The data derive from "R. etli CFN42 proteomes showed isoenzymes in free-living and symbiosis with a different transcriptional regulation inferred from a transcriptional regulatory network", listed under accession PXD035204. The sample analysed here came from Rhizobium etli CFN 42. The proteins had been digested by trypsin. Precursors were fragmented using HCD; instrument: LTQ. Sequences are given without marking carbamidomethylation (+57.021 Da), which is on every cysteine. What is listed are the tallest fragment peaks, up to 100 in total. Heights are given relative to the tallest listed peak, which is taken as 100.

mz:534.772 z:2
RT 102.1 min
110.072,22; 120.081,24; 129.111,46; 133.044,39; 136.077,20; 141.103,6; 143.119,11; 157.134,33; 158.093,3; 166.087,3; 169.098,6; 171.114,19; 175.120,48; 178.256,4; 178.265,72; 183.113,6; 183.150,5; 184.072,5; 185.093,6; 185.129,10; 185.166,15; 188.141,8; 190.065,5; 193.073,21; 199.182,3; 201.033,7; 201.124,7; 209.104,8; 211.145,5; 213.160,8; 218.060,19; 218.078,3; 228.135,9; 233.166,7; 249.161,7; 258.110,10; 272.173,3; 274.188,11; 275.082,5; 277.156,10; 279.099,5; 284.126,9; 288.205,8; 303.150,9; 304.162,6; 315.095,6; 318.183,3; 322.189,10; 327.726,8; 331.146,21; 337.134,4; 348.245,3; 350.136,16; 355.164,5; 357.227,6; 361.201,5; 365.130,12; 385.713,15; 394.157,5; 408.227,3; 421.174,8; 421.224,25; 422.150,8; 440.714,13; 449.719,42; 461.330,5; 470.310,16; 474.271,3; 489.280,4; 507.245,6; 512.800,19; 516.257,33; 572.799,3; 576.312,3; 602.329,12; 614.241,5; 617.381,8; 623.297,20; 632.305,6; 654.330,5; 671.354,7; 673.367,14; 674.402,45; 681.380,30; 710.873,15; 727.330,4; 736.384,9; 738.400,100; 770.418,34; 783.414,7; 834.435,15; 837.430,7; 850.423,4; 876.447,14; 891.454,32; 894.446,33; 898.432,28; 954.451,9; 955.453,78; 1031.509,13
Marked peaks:
175.120  y1
274.188  y2
421.224  y3
681.380  y5
738.400  y6
898.432  y7
449.719  y7^2
955.453  y8
171.114  b2
331.146  b3
158.093  y1-17
357.227  y3-64
470.310  y4-64
617.381  y5-64
674.402  y6-64
834.435  y7-64
891.454  y8-64
143.119  a2
303.150  a3
275.082  internal GCG
318.183  internal GFI
365.130  internal CGF
422.150  internal GCGF
120.081  immonium F
133.044  immonium C(cam)
Best candidate: LGCGFIM(ox)VR, probability 0.99
Modifications: oxidation on M7
Elemental formula: C46H77N13O12S2
Intensity explained: 44%
Taxon: Rhizobium etli
Observed mass: 1067.529 Da